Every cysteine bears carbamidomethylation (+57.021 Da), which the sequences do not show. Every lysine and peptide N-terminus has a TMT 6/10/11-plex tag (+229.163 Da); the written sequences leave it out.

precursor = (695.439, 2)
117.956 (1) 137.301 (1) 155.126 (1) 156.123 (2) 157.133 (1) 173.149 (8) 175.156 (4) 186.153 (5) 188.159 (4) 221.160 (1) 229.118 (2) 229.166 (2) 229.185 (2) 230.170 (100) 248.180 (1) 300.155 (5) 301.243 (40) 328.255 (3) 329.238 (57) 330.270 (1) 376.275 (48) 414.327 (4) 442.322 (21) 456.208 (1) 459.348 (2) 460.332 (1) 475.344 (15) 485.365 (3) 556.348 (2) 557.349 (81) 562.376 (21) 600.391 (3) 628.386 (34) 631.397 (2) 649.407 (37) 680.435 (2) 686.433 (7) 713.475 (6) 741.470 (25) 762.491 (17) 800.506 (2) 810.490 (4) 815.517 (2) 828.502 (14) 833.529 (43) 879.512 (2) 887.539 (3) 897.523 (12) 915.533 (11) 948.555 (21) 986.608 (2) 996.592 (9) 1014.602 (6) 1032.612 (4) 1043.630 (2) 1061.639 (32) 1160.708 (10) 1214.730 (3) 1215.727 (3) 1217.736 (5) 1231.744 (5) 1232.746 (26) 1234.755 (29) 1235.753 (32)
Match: VLDALSSVK
Match probability: 99%
Next best: none
Calculated monoisotopic mass: 1388.8645 Da; Share of listed intensity explained: 80%; Organism: Rattus norvegicus; Neutral mass: 1388.863 Da
Assigned peaks: 229.118 internal-LD | 230.170 cleaved tag | 300.155 internal-LDA | 301.243 a1 | 329.238 b1 | 376.275 y1 | 414.327 a2 | 442.322 b2 | 475.344 y2 | 557.349 b3 | 562.376 y3 | 600.391 a4 | 628.386 b4 | 631.397 y4-H2O | 649.407 y4 | 686.433 p-H2O 2+ | 713.475 a5 | 741.470 b5 | 762.491 y5 | 800.506 a6 | 810.490 b6-H2O | 815.517 y6-H2O | 828.502 b6 | 833.529 y6 | 887.539 a7 | 897.523 b7-H2O | 915.533 b7 | 948.555 y7 | 986.608 a8 | 996.592 b8-H2O | 1014.602 b8 | 1043.630 y8-H2O | 1061.639 y8

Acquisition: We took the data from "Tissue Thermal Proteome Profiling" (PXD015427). The sample material stems from Rattus norvegicus. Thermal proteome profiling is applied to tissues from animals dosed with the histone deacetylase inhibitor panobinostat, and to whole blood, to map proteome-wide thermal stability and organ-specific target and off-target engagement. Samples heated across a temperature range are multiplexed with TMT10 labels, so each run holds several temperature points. Enzymatic digestion was performed using trypsin. These are HCD spectra acquired on Q Exactive.